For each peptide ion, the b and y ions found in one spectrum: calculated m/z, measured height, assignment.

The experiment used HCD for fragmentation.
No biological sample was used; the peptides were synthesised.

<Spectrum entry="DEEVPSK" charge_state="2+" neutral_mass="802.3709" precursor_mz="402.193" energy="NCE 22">
<x>331.198 245.077 559.309 374.119 430.266 234.145 147.113 473.188</x>
<intensity>100 89 57 35 29 26 15 3</intensity>
<annotation>"y3" "b2" "y5" "b3" "y4" "y2" "y1" "b4"</annotation>
</Spectrum>

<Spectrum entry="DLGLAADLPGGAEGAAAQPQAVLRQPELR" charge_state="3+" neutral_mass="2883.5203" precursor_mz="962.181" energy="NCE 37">
<x>1058.567 286.140 288.203 229.118 1115.109 852.979 175.119 399.224 514.298 1010.040 470.261 1243.659 1172.622 1208.141 653.883 656.325 642.357 917.500 981.529 541.298 788.950 753.431 953.019 824.468 1306.759 717.912 769.409 1081.648 1051.542 911.542 1234.648 1434.818 1328.712 1704.950 1576.892 456.275 798.458 1505.855 980.505 417.246 1300.201</x>
<intensity>100 71 34 33 28 21 19 16 12 11 11 10 9 8 8 7 6 6 5 5 4 4 4 3 3 3 1 1 1 1 1 1 1 1 1 1 1 1 1 1 1</intensity>
<annotation>"y21++" "b3" "y2" "b2" "y22++" "y16++" "y1" "b4" "y4" "y20++" "b5" "y25++" "y23++" "y24++" "y11++" "b7" "y5" "y17++" "y19++" "b6" "y14++" "y13++" "y18++" "y15++" "y11" "y12++" "b8" "y9" "b12" "y7" "b26++" "y12" "y27++" "y16" "y14" "y7++" "y6" "y13" "b11" "y3" "y26++"</annotation>
</Spectrum>

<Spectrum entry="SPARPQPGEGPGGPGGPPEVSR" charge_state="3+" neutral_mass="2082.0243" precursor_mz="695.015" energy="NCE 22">
<x>448.235 594.791 553.783 582.294 700.339 895.463 684.367 723.852 637.342 476.746 1188.576 342.687 920.458 977.480 671.829 566.281 489.244 412.230 741.389 798.410 460.733 836.408 643.318 262.151 537.770 952.485 1131.554 587.315 1009.506 1106.559 911.448 646.815 1399.671 1163.580 748.866 361.219 861.913 791.416 371.198 490.262 396.212 949.977 319.174 954.964 256.129 185.092 914.458 367.701 797.392 505.257</x>
<intensity>100 90 59 55 49 47 42 41 31 24 23 21 20 20 19 18 14 12 12 10 9 8 8 7 7 7 7 6 5 5 4 4 4 3 3 3 3 2 2 2 2 1 1 1 1 1 1 1 1 1</intensity>
<annotation>"y9++" "b13++" "y12++" "y13++" "b16++" "y9" "y6" "y16++" "b6" "y10++" "b13" "y6++" "b9" "b10" "b15++" "b12++" "b10++" "b4" "y7" "y8" "b9++" "y18++" "b14++" "y2" "b11++" "y10" "b12" "y5" "y11" "y12" "b20++" "y14++" "b16" "y13" "b17++" "y3" "b19++" "b8" "y7++" "y4" "b8++" "y20++" "b6++" "b21++" "b3" "b2" "y19++" "b7++" "b18++" "y11++"</annotation>
</Spectrum>

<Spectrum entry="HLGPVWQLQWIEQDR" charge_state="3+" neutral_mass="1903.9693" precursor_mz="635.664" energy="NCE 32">
<x>846.410 504.293 660.331 547.247 818.431 974.469 1087.553 690.372 345.690 1059.573 931.515 418.204 175.119 251.150 409.719 623.330 466.261 1245.653 308.172 290.146 1215.612 405.224 330.669 487.738 1401.691</x>
<intensity>100 86 69 57 56 44 32 30 26 24 20 19 18 17 8 6 5 5 5 4 3 1 1 1 1</intensity>
<annotation>"y6" "b5" "y5" "y4" "b7" "y7" "y8" "b6" "b6++" "b9" "b8" "y3" "y1" "b2" "b7++" "b10++" "b8++" "b10" "b3" "y2" "y9" "b4" "y5++" "y7++" "y10"</annotation>
</Spectrum>

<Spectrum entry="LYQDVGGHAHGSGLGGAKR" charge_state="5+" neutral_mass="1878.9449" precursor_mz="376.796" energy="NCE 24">
<x>421.222 488.294 492.587 631.329 454.245 402.215 244.651 470.260 383.207 520.240 401.730 431.272 505.778 175.119 277.155 216.140 658.399 802.453 405.213 329.703 313.842 602.818 574.308 303.214 301.193</x>
<intensity>100 36 22 22 17 14 14 14 13 11 10 10 9 8 7 6 5 5 4 4 4 4 3 3 2</intensity>
<annotation>"y14+++" "y5" "y16+++" "y14++" "y15+++" "y13+++" "y5++" "y10++" "y12+++" "b4" "y9++" "y4" "y11++" "y1" "b2" "y4++" "y7" "y9" "b3" "y7++" "y10+++" "y13++" "y12++" "y2" "y6++"</annotation>
</Spectrum>

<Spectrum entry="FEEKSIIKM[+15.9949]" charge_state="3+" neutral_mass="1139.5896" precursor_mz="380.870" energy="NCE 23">
<x>497.268 432.747 407.232 166.053 277.118 294.148 607.348 520.316 368.225 621.288 534.256 406.161 735.443 367.690 260.662 204.120 311.148 734.372 304.178 847.456</x>
<intensity>100 58 54 25 23 20 19 11 8 7 7 6 4 4 3 3 3 3 3 2</intensity>
<annotation>"y8++" "y7++" "y3" "y1" "b2" "y2" "y5" "y4" "y6++" "b5" "b4" "b3" "y6" "b6++" "y4++" "y3++" "b5++" "b6" "y5++" "b7"</annotation>
</Spectrum>

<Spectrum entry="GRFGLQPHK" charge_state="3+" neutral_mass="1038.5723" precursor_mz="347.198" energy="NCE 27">
<x>531.304 381.224 418.220 284.172 266.156 147.113 659.362 191.116 214.130 361.198 622.367 509.283</x>
<intensity>100 90 90 44 23 19 13 13 10 8 5 3</intensity>
<annotation>"b5" "y3" "b4" "y2" "b5++" "y1" "b6" "y3++" "b2" "b3" "y5" "y4"</annotation>
</Spectrum>

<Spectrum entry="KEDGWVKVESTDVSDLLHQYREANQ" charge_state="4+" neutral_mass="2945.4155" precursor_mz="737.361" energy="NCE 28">
<x>737.358 737.365 147.076 715.341 523.244 938.445 1002.966 894.929 894.936 940.114 908.422 838.394 780.363 844.405 1045.481 843.436 1052.501 636.328 680.341 897.100 934.123 471.756 536.277 616.273 687.830 786.892 951.478 373.172 744.701 579.786 579.793 617.300 723.027 1116.548 261.119 858.758 942.504 896.108 777.724 1158.565 1158.579 872.429 258.145 702.003 630.317 693.842</x>
<intensity>100 100 14 12 10 10 9 8 8 8 8 7 6 6 6 5 4 4 4 4 4 4 4 4 4 3 3 3 3 3 3 2 2 2 2 2 2 1 1 1 1 1 1 1 1 1</intensity>
<annotation>"y12++" "b13++" "y1" "b6" "y8++" "y16++" "y17++" "y15++" "b16++" "y24+++" "y7" "b15++" "y6" "y14++" "y8" "b7" "y18++" "y10++" "b18+++" "y23+++" "b24+++" "b8++" "b9++" "b5" "b12++" "y13++" "b17++" "b3" "y19+++" "y9++" "b10++" "y5" "b19+++" "y19++" "y2" "y22+++" "b8" "b23+++" "y20+++" "y9" "b10" "b22+++" "b2" "y18+++" "b11++" "y11++"</annotation>
</Spectrum>

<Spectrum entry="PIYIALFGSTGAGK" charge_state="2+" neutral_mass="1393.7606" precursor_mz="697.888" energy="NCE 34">
<x>211.144 374.207 908.484 724.362 1184.631 577.294 837.446 1021.568 558.329 332.193 433.241 487.292 204.134 520.273 147.113 275.171 671.413 1297.715</x>
<intensity>100 83 54 40 38 38 34 21 20 17 16 15 12 11 9 8 6 4</intensity>
<annotation>"b2" "b3" "y10" "y8" "y12" "y7" "y9" "y11" "b5" "y4" "y5" "b4" "y2" "y6" "y1" "y3" "b6" "y13"</annotation>
</Spectrum>

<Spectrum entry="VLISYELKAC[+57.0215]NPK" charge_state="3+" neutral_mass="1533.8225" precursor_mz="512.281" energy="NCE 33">
<x>661.842 605.300 589.276 717.371 213.160 830.455 561.784 718.384 244.166 959.498 1209.593 518.239 1122.561 147.113 415.731 480.253 358.208 359.189</x>
<intensity>100 97 53 52 45 42 41 37 32 28 26 16 15 11 10 9 9 2</intensity>
<annotation>"y11++" "y10++" "y5" "y6" "b2" "y7" "y9++" "y12++" "y2" "y8" "y10" "y4" "y9" "y1" "y7++" "y8++" "y3" "y6++"</annotation>
</Spectrum>

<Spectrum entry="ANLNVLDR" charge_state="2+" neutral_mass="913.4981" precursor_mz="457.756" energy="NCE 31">
<x>616.341 186.087 729.425 502.298 403.230 175.119 290.146 299.171 512.283 413.214 843.468 740.394 365.216 422.238 308.674</x>
<intensity>100 85 73 58 57 41 22 8 7 5 5 4 1 1 1</intensity>
<annotation>"y5" "b2" "y6" "y4" "y3" "y1" "y2" "b3" "b5" "b4" "y7" "b7" "y6++" "y7++" "y5++"</annotation>
</Spectrum>

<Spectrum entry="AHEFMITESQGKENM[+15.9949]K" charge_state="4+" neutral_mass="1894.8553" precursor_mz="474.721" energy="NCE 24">
<x>584.269 616.255 485.214 533.745 469.224 640.811 389.849 729.339 338.146 722.350 937.441 209.103 471.223 147.113 850.409 415.697 427.543 408.191 425.708 537.234</x>
<intensity>100 50 22 22 20 14 8 7 5 5 4 4 3 3 2 2 1 1 1 1</intensity>
<annotation>"y10++" "b5" "b4" "y9++" "y8++" "y11++" "y10+++" "b6" "b3" "y6" "y8" "b2" "y12+++" "y1" "y7" "b7++" "y11+++" "y3" "y7++" "y4"</annotation>
</Spectrum>

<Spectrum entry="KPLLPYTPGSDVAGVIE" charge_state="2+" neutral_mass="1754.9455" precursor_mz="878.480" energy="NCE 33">
<x>261.145 452.323 1396.747 813.487 698.877 1495.816 585.314 1169.620 148.060 634.848 1268.688 670.366 1339.726 748.411 712.439 1044.521 339.239 943.473 226.155 1054.593 789.399 488.271 967.561 549.376</x>
<intensity>100 85 58 55 48 41 39 37 26 25 20 19 17 15 12 12 12 10 8 5 2 2 2 2</intensity>
<annotation>"y2" "b4" "b14" "b7" "b14++" "b15" "b11++" "b11" "y1" "b12++" "b12" "b13++" "b13" "b15++" "b6" "y11" "b3" "y10" "b2" "b10" "y8" "y5" "b9" "b5"</annotation>
</Spectrum>